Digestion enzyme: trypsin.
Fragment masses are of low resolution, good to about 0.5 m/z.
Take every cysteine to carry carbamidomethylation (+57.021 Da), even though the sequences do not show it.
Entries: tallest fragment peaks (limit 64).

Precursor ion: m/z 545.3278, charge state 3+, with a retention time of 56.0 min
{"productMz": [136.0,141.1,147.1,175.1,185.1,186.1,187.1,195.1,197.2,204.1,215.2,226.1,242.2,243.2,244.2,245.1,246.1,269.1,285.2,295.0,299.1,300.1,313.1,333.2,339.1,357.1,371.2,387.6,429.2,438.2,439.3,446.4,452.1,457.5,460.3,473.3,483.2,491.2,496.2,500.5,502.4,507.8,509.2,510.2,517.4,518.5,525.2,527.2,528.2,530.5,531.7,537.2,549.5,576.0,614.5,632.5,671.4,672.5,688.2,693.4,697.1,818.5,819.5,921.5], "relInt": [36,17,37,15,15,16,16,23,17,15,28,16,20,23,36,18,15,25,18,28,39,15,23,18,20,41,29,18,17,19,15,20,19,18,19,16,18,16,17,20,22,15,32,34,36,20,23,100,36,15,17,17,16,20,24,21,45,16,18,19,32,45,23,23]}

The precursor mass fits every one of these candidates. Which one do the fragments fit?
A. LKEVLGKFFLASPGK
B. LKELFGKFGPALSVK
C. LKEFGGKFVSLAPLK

Best fit: B
Matching the b and y ions to the spectrum gives 9 for A, 17 for B and 11 for C.

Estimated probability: 99%
Identified fragments: y(1) 147.1, y(3) 333.2, y(4) 446.4, y(5) 517.4, y(6) 614.5, y(7) 671.4, y(8) 818.5, y(11)²⁺ 576.0, y(12)²⁺ 632.5, y(13)²⁺ 697.1, b(2) 242.2, b(3) 371.2, b(3)²⁺ 186.1, y(7)+i 672.5, y(8)+i 819.5